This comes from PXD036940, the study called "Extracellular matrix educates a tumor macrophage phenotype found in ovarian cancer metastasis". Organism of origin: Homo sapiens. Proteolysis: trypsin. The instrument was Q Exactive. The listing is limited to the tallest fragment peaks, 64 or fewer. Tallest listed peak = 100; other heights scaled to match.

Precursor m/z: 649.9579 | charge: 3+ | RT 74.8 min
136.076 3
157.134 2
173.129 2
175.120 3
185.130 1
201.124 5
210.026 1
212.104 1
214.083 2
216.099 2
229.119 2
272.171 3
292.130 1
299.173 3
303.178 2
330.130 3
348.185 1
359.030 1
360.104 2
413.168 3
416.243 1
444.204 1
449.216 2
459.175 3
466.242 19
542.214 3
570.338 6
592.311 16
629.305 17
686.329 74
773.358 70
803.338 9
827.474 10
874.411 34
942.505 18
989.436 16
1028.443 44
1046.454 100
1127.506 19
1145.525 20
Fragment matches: immonium Y (136.08), internal-SL-CO (173.13), y(1)+ (175.12), internal-SL (201.12), b(3)-H2O+ (214.08), internal-YQ (292.13), y(2)+ (303.18), internal-DDV (330.13), internal-EDD (360.10), y(3)-NH3+ (449.22), internal-EDDV (459.18), y(3)+ (466.24), y(4)+ (629.31), y(5)+ (686.33), y(6)+ (773.36), b(8)+ (803.34), y(7)+ (874.41), y(8)+ (989.44), y(9)-H2O+ (1028.44), y(9)+ (1046.45), y(10)-H2O+ (1127.51), y(10)+ (1145.53)
Candidates:
* GSSLEDDVVGDTSGYYQR [99%]
Formula: C81H122N22O34; Theoretical neutral mass: 1946.8494 Da; Intensity explained: 86%; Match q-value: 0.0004; Protein match: Annexin A5 (ANXA5, P08758); Residues: 134-151; Observed mass: 1946.852 Da; Peptide ends: one end was not made by the enzyme; Residues the ladder does not order: G1-V8